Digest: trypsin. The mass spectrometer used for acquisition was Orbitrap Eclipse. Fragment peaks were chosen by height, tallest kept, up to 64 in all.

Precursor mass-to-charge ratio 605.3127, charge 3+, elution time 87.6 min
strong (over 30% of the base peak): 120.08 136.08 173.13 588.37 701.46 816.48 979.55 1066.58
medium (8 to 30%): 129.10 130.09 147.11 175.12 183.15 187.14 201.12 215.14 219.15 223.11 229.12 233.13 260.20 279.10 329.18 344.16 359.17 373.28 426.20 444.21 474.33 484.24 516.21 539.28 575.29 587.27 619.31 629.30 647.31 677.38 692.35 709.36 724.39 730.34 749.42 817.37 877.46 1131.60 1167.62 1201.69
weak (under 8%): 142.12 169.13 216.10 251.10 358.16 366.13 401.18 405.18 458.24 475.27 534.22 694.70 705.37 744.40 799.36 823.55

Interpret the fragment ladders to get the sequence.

With m/z 605.3127 and charge 3+, the precursor has a neutral mass of 1812.916 Da.

In the y series, reading runs from the C-terminus and begins at water plus a proton (19.018):
y1 147.11: +128.09 = K
y2 260.20: +113.09 = L/I
y3 373.28: +113.08 = L/I
y4 474.33: +101.05 = T
y5 588.37: +114.04 = N
y6 701.46: +113.09 = L/I
y7 816.48: +115.02 = D
y8 979.55: +163.07 = Y
y9 1066.58: +87.03 = S
y10 1167.62: +101.04 = T
The whole peptide (MH+) lies 646.30 above the last y ion, matching a gap, not read here

From the N-terminus, the b series, with one proton (1.007) as its origin:
b2 215.14: +214.13 = a gap that fits L/I + T (order open)
b ion 484.24: +269.10 = a gap, not read here
b ion 647.31: +163.07 = Y

Combined: [214.13 Da][269.10 Da]YTSYDLNTLLK. These steps give only the mass of each gap. Leu and Ile weigh the same, so both are written L.

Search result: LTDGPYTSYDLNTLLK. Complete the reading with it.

LT accounts for the 214.13 gap (calc. 214.132).
DGP accounts for the 269.10 gap (calc. 269.101).
Whole peptide: calculated 1812.915 Da, measured 1812.916.

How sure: 99%
Fragment assignments: y1-H2O+ 129.10 | y1-NH3+ 130.09 | immonium Y 136.08 | y1+ 147.11 | y3++ 187.14 | int. DL-CO 201.12 | b2+ 215.14 | int. NT 216.10 | int. SY-CO 223.11 | int. DL 229.12 | int. SY 251.10 | y2+ 260.20 | int. YD 279.10 | int. LNT 329.18 | int. SYD 366.13 | y3+ 373.28 | int. DLNT 444.21 | y4+ 474.33 | b5+ 484.24 | y5+ 588.37 | a6+ 619.31 | b6-H2O+ 629.30 | b6+ 647.31 | y6+ 701.46 | y12-H2O++ 705.37 | b7-H2O+ 730.34 | y7+ 816.48 | b8-H2O+ 817.37 | y8+ 979.55 | y9+ 1066.58 | y10+ 1167.62